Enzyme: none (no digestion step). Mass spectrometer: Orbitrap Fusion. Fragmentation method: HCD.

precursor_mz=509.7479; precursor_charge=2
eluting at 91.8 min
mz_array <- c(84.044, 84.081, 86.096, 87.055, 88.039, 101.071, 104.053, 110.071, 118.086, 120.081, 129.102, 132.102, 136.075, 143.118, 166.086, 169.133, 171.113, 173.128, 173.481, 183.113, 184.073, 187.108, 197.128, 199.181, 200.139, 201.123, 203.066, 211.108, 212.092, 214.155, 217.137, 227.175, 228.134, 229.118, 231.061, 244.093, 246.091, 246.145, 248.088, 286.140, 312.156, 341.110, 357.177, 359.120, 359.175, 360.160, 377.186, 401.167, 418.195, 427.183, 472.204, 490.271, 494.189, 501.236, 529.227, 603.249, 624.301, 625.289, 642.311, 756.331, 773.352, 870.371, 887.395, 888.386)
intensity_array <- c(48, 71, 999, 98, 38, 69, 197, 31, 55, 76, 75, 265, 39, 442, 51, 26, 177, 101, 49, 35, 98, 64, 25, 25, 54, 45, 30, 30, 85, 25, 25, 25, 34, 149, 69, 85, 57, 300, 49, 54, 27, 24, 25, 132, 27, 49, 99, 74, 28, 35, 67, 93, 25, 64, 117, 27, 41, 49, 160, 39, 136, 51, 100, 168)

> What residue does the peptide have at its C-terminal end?
Leucine or isoleucine, i.e. L/I.

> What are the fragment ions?
132.102 y1; 246.145 y2; 377.186 y3; 490.271 y4; 171.113 b2; 286.140 b3; 401.167 b4; 529.227 b5; 642.311 b6; 773.352 b7; 887.395 b8; 228.134 y2-H2O; 229.118 y2-NH3; 359.175 y3-H2O; 360.160 y3-NH3; 624.301 b6-H2O; 625.289 b6-NH3; 756.331 b7-NH3; 870.371 b8-NH3; 143.118 a2; 501.236 p-NH3++; 203.066 internal DD-CO; 231.061 internal DD; 244.093 internal DQ; 246.091 internal MN; 357.177 internal DQL; 359.120 internal DDQ; 472.204 internal LDDQ; 84.044 imm(Q-NH3); 86.096 imm(L/I); 87.055 imm(N); 88.039 imm(D); 101.071 imm(Q); 104.053 imm(M)

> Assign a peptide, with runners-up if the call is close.
GLDDQLMNL
Match probability: 0.99
Also possible: none